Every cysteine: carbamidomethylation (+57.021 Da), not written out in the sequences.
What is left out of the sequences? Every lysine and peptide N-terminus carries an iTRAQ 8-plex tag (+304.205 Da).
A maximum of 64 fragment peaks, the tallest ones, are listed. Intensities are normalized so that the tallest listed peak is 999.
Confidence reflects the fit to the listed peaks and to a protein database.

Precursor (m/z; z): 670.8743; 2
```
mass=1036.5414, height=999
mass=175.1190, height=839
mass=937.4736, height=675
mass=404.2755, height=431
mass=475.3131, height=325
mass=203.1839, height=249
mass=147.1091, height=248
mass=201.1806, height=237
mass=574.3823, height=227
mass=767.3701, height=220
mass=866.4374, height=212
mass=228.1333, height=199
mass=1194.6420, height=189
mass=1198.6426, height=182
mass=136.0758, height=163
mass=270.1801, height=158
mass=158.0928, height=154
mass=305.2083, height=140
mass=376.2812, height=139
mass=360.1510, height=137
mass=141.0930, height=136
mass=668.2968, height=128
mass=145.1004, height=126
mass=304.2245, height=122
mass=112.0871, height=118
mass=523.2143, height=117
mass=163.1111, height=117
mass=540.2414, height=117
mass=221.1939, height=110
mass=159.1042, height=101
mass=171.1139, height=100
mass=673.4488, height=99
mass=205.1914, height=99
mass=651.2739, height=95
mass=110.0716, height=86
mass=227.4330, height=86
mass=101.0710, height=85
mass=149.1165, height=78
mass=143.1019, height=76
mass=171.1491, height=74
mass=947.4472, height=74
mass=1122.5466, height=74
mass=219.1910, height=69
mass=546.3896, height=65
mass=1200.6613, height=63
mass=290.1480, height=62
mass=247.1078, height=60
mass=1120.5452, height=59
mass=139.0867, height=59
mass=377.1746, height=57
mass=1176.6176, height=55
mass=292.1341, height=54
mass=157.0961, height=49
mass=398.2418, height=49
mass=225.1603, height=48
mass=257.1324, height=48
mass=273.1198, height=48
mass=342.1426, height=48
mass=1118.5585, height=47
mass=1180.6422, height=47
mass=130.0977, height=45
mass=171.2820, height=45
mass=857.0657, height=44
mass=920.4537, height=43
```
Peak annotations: y1 +R (175.1190), y2 +D (290.1480), y3 +S (377.1746), y4 +Y (540.2414), y5 +Q (668.2968), y6 +V (767.3701), y7 +V (866.4374), y8 +A (937.4736), b1 +V (404.2755), b2 +A (475.3131), b3 +V (574.3823), b4 +V (673.4488), y1-NH3 (158.0928), y2-NH3 (273.1198), y3-NH3 (360.1510), y4-NH3 (523.2143), y5-NH3 (651.2739), y8-NH3 (920.4537), a1 (376.2812), a3 (546.3896), internal-AV (171.1139), internal-VQ (228.1333), internal-AVV (270.1801), internal-AVVQ (398.2418), Q immonium (101.0710), R-NH3 immonium (112.0871), Y immonium (136.0758)
Candidate peptides:
- VAVVQYSDR - 99%
Modifications: only the fixed ones
Monoisotopic mass: 1339.7403 Da
Share of listed intensity explained: 53%
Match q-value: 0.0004
Measured neutral mass: 1339.734 Da
Order taken from the database: none

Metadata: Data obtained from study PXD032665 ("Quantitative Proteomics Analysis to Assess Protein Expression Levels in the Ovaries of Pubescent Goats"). Sample from Capra hircus. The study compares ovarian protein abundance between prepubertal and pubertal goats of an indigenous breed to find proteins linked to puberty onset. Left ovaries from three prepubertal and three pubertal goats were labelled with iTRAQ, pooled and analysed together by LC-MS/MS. Peptides were produced with trypsin as the protease. Instrument of acquisition: Q Exactive HF.